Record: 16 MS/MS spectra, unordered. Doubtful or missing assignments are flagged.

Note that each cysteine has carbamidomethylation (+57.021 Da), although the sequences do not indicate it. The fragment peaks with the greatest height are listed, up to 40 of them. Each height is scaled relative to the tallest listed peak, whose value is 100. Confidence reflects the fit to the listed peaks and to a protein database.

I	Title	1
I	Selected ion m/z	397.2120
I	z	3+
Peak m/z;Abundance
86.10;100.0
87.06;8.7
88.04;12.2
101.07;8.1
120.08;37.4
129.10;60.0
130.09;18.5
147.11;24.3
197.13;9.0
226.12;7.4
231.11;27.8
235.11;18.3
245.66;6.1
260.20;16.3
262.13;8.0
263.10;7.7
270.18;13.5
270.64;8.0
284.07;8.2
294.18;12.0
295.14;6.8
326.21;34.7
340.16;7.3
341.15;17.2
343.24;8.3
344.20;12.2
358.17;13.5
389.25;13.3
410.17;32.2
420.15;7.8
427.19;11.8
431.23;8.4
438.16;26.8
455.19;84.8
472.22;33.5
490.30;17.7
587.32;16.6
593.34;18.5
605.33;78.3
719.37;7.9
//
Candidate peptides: no reliable match
Neutral mass: 1188.614 Da

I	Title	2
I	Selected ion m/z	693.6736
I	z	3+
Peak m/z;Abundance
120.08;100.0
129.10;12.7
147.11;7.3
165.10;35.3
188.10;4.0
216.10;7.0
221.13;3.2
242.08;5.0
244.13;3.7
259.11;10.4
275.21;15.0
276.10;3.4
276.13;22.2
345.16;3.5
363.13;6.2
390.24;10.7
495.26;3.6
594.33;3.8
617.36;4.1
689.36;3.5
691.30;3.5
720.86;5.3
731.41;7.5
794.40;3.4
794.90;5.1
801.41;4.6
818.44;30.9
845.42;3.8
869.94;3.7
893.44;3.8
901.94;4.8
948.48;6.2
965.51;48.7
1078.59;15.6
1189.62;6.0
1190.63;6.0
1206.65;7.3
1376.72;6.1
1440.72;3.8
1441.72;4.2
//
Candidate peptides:
1. FQNTFSM(+15.99)QLFSNNIDKK with an M+1 precursor: confident, 99%
Neutral mass: 2077.999 Da (M+1 peak)
Identified fragments: y1 at 147.11; y2 at 275.21; y3 at 390.24; y5 at 617.36; y6 at 731.41; y7 at 818.44; y8 at 965.51; y9 at 1078.59; y10 at 1206.65; y12 at 1440.72; y12(2+) at 720.86; y13(2+) at 794.40; y15(2+) at 901.94; b2 at 276.13; y1-H2O at 129.10; y7-NH3 at 801.41; y8-NH3 at 948.48; y10-NH3 at 1189.62; y12-CH4SO at 1376.72; y15-CH4SO(2+) at 869.94; y15-NH3(2+) at 893.44; b2-NH3 at 259.11; NT-CO internal at 188.10; NT internal at 216.10; DK internal at 244.13; M(+15.99)Q internal at 276.10; SM(+15.99)Q internal at 363.13; immonium F at 120.08; y13(2+) isotope at 794.90; y10-NH3 isotope at 1190.63; y12 isotope at 1441.72

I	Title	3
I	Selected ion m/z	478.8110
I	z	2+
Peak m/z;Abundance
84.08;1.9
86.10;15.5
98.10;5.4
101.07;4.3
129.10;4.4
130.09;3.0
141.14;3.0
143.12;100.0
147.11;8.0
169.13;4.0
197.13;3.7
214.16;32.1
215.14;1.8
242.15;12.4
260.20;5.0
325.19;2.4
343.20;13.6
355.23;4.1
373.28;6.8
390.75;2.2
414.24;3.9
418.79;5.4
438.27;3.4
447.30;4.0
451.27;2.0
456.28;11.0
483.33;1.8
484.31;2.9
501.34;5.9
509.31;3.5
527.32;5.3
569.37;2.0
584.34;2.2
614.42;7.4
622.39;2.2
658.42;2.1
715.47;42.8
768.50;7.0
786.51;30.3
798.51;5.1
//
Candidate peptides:
1. (+42.01)-KAILQTIK: confident, 98%
Mass error: +0.9 ppm
Neutral mass: 955.607 Da
Identified fragments: y1 at 147.11; y2 at 260.20; y6 at 715.47; y7 at 786.51; b2 at 242.15; b3 at 355.23; y1-H2O at 129.10; y1-NH3 at 130.09; y7-H2O at 768.50; a1 at 143.12; a2 at 214.16; TI-H2O internal at 197.13; TI internal at 215.14; LQT-H2O internal at 325.19; LQT internal at 343.20; ILQT internal at 456.28; immonium K-NH3 at 84.08; immonium L/I at 86.10; immonium Q at 101.07

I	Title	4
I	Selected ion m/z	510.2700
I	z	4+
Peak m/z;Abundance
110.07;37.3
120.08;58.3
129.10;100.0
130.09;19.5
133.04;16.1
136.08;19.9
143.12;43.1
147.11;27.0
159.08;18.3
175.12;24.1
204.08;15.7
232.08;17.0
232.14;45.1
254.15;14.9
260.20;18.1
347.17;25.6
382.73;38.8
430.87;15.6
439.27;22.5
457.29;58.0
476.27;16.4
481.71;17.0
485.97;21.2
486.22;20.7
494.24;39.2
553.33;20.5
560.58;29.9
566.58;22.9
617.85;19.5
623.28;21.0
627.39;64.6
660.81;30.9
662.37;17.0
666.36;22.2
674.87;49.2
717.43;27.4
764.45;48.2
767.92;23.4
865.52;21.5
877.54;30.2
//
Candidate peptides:
1. GTICASVNEEVIHGIPGKR with an M+1 precursor: confident, 99%
Neutral mass: 2037.051 Da (M+1 peak)
Identified fragments: y1 at 175.12; y4 at 457.29; y6 at 627.39; y7 at 764.45; y7(2+) at 382.73; y8 at 877.54; y8(2+) at 439.27; y10(2+) at 553.33; y11(2+) at 617.85; y12(2+) at 674.87; y14(2+) at 767.92; b2 at 159.08; y12-NH3(2+) at 666.36; b3-H2O at 254.15; CA-CO internal at 204.08; CA internal at 232.08; immonium H at 110.07; immonium C(cam) at 133.04

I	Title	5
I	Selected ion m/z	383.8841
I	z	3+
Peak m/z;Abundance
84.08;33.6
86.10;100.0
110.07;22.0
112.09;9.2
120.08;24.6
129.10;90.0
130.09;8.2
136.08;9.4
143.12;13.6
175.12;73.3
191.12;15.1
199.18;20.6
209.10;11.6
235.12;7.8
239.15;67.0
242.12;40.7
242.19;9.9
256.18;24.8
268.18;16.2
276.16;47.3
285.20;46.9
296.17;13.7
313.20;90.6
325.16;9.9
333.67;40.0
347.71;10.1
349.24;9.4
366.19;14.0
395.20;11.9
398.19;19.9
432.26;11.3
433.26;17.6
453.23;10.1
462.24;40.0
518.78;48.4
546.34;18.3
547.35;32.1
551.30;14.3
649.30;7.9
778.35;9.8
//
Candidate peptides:
1. ILKEN(+0.98)GYRR: confident, 99%
Mass error: +0.2 ppm
Neutral mass: 1148.630 Da
Identified fragments: y1 at 175.12; y4 at 551.30; y4(2+) at 276.16; y5(2+) at 333.67; y6(2+) at 398.19; y7(2+) at 462.24; y8(2+) at 518.78; y5-NH3 at 649.30; y5-NH3(2+) at 325.16; y6-NH3 at 778.35; y7-H2O(2+) at 453.23; a2 at 199.18; LK internal at 242.19; immonium K-NH3 at 84.08; immonium L/I at 86.10; immonium R-NH3 at 112.09; immonium Y at 136.08

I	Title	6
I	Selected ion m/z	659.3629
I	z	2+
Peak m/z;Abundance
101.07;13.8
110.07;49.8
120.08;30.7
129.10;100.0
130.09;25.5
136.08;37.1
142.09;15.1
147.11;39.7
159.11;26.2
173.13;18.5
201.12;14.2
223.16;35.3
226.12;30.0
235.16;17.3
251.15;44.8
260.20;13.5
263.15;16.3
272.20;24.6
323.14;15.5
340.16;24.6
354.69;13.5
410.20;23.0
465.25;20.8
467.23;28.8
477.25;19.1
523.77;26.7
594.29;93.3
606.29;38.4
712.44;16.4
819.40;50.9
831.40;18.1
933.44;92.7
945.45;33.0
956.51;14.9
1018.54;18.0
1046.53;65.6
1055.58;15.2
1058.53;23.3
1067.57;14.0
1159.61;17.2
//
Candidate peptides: not identified
Neutral mass: 1316.711 Da

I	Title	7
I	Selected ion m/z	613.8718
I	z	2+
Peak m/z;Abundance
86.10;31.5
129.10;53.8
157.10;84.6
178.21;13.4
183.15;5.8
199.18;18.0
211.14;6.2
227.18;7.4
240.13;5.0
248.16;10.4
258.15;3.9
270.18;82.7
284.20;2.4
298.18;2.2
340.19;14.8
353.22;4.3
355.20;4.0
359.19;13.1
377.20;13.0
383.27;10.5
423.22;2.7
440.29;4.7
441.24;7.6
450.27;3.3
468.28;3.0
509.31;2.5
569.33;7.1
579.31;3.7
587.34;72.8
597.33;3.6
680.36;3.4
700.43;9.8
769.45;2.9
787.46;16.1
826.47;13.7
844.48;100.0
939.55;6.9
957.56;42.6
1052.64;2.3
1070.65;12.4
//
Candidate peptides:
1. (+42.01)-ILIGSLPIETK with an M+1 precursor: probable, 90%
Neutral mass: 1225.729 Da (M+1 peak)
Identified fragments: y2 at 248.16; y3 at 377.20; y5 at 587.34; y6 at 700.43; y7 at 787.46; y8 at 844.48; y9 at 957.56; y10 at 1070.65; y1-H2O at 129.10; y3-H2O at 359.19; y5-H2O at 569.33; y7-H2O at 769.45; y8-H2O at 826.47; y9-H2O at 939.55; y10-H2O at 1052.64; LP-CO internal at 183.15; LI-CO internal at 199.18; LP internal at 211.14; LI internal at 227.18; IGS-H2O internal at 240.13; IGS internal at 258.15; LIG internal at 284.20; SLP internal at 298.18; PIE internal at 340.19; GSLP internal at 355.20; PIET internal at 441.24; immonium L/I at 86.10

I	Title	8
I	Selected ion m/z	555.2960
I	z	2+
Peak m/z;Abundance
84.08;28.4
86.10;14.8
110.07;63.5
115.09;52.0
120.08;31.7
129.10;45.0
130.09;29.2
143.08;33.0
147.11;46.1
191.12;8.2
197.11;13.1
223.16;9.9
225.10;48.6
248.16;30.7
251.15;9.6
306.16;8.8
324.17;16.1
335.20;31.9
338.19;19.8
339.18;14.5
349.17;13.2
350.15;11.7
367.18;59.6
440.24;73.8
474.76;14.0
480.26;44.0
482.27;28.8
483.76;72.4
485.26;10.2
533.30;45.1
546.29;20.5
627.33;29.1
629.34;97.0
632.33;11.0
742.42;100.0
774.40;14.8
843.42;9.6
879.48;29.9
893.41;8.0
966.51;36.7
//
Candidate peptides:
1. (+42.01)-VSHIFFSTK with an M+2 precursor: probable, 90%
Neutral mass: 1108.577 Da (M+2 peak)
Identified fragments: y1 at 147.11; y2 at 248.16; y3 at 335.20; y4 at 482.27; y5 at 629.34; y6 at 742.42; y7 at 879.48; y7(2+) at 440.24; y8 at 966.51; y8(2+) at 483.76; y1-H2O at 129.10; y1-NH3 at 130.09; y8-H2O(2+) at 474.76; a3 at 338.19; SH-CO internal at 197.11; HI-CO internal at 223.16; SH internal at 225.10; HI internal at 251.15; SHIF internal at 485.26; immonium K-NH3 at 84.08; immonium L/I at 86.10; immonium H at 110.07; immonium F at 120.08

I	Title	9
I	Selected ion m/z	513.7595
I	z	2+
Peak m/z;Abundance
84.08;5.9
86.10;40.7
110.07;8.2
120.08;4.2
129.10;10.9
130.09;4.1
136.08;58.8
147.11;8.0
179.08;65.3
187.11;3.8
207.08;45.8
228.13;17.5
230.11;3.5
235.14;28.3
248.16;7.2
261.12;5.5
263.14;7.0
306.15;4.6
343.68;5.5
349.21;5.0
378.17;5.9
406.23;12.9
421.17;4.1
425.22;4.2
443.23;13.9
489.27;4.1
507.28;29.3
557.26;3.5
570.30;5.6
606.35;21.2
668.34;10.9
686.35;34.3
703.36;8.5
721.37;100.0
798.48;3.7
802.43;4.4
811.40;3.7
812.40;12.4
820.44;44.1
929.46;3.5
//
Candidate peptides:
1. (+42.01)-YVDVTGTTK with an M+1 precursor: probable, 90%
Neutral mass: 1025.504 Da (M+1 peak)
Identified fragments: y1 at 147.11; y2 at 248.16; y3 at 349.21; y4 at 406.23; y5 at 507.28; y6 at 606.35; y7 at 721.37; y8 at 820.44; y1-H2O at 129.10; y1-NH3 at 130.09; y5-H2O at 489.27; y7-H2O at 703.36; y8-H2O at 802.43; immonium K-NH3 at 84.08; immonium Y at 136.08

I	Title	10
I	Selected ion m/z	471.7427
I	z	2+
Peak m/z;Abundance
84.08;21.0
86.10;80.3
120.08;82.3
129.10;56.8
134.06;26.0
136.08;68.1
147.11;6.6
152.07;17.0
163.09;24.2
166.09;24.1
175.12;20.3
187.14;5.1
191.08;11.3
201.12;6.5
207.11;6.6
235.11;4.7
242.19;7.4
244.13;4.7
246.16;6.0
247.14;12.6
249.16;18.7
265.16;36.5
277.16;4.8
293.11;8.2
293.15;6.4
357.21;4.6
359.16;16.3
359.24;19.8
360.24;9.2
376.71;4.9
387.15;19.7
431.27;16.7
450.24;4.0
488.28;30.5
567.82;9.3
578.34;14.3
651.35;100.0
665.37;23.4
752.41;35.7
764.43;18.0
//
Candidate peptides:
1. (+42.01)-FSSFAGKR with an M+1 precursor: probable, 90%
Neutral mass: 941.471 Da (M+1 peak)
Identified fragments: y1 at 175.12; y3 at 360.24; y4 at 431.27; y5 at 578.34; y6 at 665.37; y7 at 752.41; y7(2+) at 376.71; immonium K-NH3 at 84.08; immonium F at 120.08

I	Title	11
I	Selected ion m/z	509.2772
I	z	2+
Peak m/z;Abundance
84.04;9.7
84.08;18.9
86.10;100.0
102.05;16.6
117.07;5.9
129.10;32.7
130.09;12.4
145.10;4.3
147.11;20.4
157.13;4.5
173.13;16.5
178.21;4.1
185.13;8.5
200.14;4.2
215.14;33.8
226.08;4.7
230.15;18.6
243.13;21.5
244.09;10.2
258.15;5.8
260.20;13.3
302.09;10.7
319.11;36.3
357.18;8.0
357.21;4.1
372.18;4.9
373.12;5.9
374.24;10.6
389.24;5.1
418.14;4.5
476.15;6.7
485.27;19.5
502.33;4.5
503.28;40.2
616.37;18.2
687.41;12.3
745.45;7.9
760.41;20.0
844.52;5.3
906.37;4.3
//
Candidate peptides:
1. KEEQ(+0.98)NKIK: possible, 55%
2. KEEQN(+0.98)KIK: unlikely, 35%
Neutral mass: 1016.540 Da
Identified fragments, assuming the first: y1 at 147.11; y2 at 260.20; b2 at 258.15; y1-H2O at 129.10; y1-NH3 at 130.09; a2 at 230.15; Q(+0.98)NKI internal at 485.27; immonium E-H2O at 84.04; immonium K-NH3 at 84.08; immonium L/I at 86.10; immonium E at 102.05

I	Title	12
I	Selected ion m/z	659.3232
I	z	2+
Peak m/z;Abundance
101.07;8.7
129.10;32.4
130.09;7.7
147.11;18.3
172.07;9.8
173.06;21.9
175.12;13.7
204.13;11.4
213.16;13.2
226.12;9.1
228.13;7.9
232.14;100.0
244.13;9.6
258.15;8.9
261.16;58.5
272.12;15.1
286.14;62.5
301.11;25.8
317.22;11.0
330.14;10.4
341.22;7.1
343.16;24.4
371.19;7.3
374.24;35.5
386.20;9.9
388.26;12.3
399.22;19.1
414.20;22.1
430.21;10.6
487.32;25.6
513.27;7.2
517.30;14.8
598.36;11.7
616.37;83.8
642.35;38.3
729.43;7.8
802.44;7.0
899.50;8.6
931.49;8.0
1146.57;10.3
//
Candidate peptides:
1. (+42.01)-QTNSDAGQVINK with an M+1 precursor: probable, 85%
2. (+42.01)-QTN(+0.98)SDAGQVINK: unlikely, 5%
Neutral mass: 1316.632 Da (M+1 peak)
Identified fragments, assuming the first: y1 at 147.11; y2 at 261.16; y3 at 374.24; y7 at 729.43; y9 at 931.49; y11 at 1146.57; b2 at 272.12; y1-H2O at 129.10; y1-NH3 at 130.09; a2 at 244.13; QVI internal at 341.22; immonium Q at 101.07

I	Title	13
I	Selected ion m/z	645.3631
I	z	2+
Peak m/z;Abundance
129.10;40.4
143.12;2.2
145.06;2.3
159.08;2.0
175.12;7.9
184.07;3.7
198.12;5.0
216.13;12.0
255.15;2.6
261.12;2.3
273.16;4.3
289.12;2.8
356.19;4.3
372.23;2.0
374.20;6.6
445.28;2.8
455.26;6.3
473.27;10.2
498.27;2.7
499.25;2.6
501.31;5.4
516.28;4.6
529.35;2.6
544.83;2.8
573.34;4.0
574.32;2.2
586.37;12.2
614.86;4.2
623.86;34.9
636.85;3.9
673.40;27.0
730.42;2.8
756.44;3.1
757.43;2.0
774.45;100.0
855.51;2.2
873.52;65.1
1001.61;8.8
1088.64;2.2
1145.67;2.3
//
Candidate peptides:
1. (+42.01)-TGSKVTSGGLALR with an M+1 precursor: probable, 90%
Neutral mass: 1288.712 Da (M+1 peak)
Identified fragments: y1 at 175.12; y5 at 529.35; y6 at 586.37; y7 at 673.40; y8 at 774.45; y9 at 873.52; y10 at 1001.61; y10(2+) at 501.31; y11 at 1088.64; y11(2+) at 544.83; y12 at 1145.67; y12(2+) at 573.34; y8-H2O at 756.44; y8-NH3 at 757.43; y9-H2O at 855.51; GS internal at 145.06; SK-H2O internal at 198.12; SK internal at 216.13; GSK-H2O internal at 255.15; GSK internal at 273.16; GSKV internal at 372.23

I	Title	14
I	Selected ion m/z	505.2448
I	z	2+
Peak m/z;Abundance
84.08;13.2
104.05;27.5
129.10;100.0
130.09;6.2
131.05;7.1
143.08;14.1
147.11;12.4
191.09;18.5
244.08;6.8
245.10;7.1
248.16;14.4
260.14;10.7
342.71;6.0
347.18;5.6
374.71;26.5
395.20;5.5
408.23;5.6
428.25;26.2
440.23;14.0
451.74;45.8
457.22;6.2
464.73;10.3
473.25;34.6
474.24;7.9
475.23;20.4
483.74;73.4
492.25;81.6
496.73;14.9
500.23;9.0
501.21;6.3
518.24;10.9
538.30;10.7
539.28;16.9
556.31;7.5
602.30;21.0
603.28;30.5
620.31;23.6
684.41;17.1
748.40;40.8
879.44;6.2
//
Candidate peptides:
1. (+42.01)-SMKQPM(+15.99)TK with an M+1 precursor: probable, 90%
Neutral mass: 1008.475 Da (M+1 peak)
Identified fragments: y1 at 147.11; y2 at 248.16; y3 at 395.20; y4 at 492.25; y5 at 620.31; y6 at 748.40; y6(2+) at 374.71; y7 at 879.44; y7(2+) at 440.23; y1-H2O at 129.10; y1-NH3 at 130.09; y4-CH4SO at 428.25; y4-H2O at 474.24; y5-CH4SO at 556.31; y5-H2O at 602.30; y5-NH3 at 603.28; y6-CH4SO at 684.41; y6-CH4SO(2+) at 342.71; y7-CH4SO(2+) at 408.23; PM(+15.99) internal at 245.10; MK internal at 260.14; immonium K-NH3 at 84.08; immonium M at 104.05

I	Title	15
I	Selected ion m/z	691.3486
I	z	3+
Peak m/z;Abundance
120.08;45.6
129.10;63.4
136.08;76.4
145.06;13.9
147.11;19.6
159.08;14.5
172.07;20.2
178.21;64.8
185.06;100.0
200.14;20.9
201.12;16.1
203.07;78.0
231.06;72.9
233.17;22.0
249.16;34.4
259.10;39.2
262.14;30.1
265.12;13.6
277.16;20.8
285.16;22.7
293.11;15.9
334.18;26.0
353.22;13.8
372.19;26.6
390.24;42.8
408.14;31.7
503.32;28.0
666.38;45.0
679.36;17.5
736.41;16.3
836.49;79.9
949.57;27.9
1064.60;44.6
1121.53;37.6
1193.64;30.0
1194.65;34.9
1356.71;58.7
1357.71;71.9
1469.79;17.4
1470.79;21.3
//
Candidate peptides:
1. DDSGNLLYEDIGLYIKDK with an M+1 precursor: probable, 90%
Neutral mass: 2071.024 Da (M+1 peak)
Identified fragments: y1 at 147.11; y2 at 262.14; y3 at 390.24; y4 at 503.32; y5 at 666.38; y7 at 836.49; y8 at 949.57; y9 at 1064.60; y10 at 1193.64; y11 at 1356.71; y12 at 1469.79; b2 at 231.06; y1-H2O at 129.10; a2 at 203.07; SG internal at 145.06; GN internal at 172.07; LY-CO internal at 249.16; SGN internal at 259.10; YE-CO internal at 265.12; LY internal at 277.16; GNL internal at 285.16; YE internal at 293.11; GLY internal at 334.18; SGNL internal at 372.19; YED internal at 408.14; immonium Y at 136.08; y10 isotope at 1194.65; y11 isotope at 1357.71; y12 isotope at 1470.79

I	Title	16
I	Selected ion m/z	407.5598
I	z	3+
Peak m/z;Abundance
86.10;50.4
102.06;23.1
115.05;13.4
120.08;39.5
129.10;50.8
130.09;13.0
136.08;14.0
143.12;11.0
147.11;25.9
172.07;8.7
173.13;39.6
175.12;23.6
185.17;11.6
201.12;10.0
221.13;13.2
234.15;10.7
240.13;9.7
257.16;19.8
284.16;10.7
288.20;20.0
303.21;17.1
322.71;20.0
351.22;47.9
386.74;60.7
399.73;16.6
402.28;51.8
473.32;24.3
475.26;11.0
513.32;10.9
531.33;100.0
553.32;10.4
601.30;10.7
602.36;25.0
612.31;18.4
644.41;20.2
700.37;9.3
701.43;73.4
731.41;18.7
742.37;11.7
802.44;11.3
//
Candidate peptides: unidentified
Neutral mass: 1219.658 Da

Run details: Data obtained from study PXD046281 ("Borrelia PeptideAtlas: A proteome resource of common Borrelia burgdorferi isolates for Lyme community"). Source organism: Borreliella burgdorferi.